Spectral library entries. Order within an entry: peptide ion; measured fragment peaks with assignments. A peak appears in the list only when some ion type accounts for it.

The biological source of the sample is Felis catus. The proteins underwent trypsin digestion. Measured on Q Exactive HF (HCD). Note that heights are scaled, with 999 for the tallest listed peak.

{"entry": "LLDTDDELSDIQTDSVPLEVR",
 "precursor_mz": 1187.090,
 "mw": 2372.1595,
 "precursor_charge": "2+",
 "msms": [[175.12, 281, "y1"], [183.15, 46, "int(PL-CO)"], [199.18, 172, "a2"], [201.12, 51, "int(LS)"], [211.14, 51, "int(PL)"], [217.08, 138, "int(DT)"], [227.18, 96, "b2"], [229.12, 63, "int(LD)"], [245.08, 78, "int(DE)"], [274.19, 382, "y2"], [314.10, 51, "int(DTD-H2O)"], [332.11, 98, "int(DTD)"], [340.19, 75, "int(PLE)"], [342.20, 82, "b3"], [358.16, 77, "int(DEL)"], [360.10, 76, "int(DDE)"], [403.23, 55, "y3"], [443.25, 42, "b4"], [445.19, 62, "int(LDTD)"], [447.14, 74, "int(DTDD)"], [461.15, 61, "int(TDDE)"], [473.19, 55, "int(DDEL)"], [558.28, 42, "b5"], [596.34, 124, "y5-NH3"], [613.37, 999, "y5"], [655.29, 64, "b6-H2O"], [673.30, 47, "b6"], [712.44, 78, "y6"], [784.33, 67, "b7-H2O"], [799.47, 372, "y7"], [802.35, 95, "b7"], [914.50, 119, "y8"], [1015.54, 221, "y9"], [1125.59, 85, "y10-H2O"], [1126.57, 95, "y10-NH3"], [1143.60, 293, "y10"], [1256.69, 198, "y11"], [1371.71, 197, "y12"], [1458.75, 445, "y13"], [1571.84, 184, "y14"], [1700.86, 58, "y15"], [1815.88, 55, "y16"], [1930.91, 57, "y17"]]}
Assignment confidence: 99%